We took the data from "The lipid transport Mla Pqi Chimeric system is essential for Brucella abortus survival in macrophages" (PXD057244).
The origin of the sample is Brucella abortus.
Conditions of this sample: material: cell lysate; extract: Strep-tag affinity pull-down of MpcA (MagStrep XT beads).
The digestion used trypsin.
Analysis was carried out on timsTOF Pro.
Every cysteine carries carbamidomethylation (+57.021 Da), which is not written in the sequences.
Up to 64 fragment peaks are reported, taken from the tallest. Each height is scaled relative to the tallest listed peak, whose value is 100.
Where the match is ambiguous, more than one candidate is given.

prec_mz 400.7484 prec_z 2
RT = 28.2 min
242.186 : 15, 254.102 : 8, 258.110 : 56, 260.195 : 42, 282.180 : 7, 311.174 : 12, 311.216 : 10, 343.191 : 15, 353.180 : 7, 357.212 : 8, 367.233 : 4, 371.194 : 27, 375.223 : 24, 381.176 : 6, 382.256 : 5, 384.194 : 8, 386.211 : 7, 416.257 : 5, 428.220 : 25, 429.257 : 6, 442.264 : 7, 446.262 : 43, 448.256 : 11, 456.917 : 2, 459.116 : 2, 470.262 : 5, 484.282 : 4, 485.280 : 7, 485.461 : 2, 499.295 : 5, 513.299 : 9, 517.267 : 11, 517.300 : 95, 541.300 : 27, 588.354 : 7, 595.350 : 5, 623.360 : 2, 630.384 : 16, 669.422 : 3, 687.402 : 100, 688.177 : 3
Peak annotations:
* 260.195 = y2+
* 375.223 = y3+
* 446.262 = y4+
* 517.300 = y5+
* 630.384 = y6+
* 687.402 = y7+
* 541.300 = b6+
* 242.186 = y2-H2O+
* 357.212 = y3-H2O+
* 499.295 = y5-H2O+
* 258.110 = int. AAD
* 371.194 = int. LAAD
Possible identities: {"LGLAADLK": 0.99}
Modified residues: none
Backbone bonds with an ion: 6 of 7
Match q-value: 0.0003
Taxon: Brucella abortus
Observed mass: 799.482 Da
Order taken from the database: L7-K8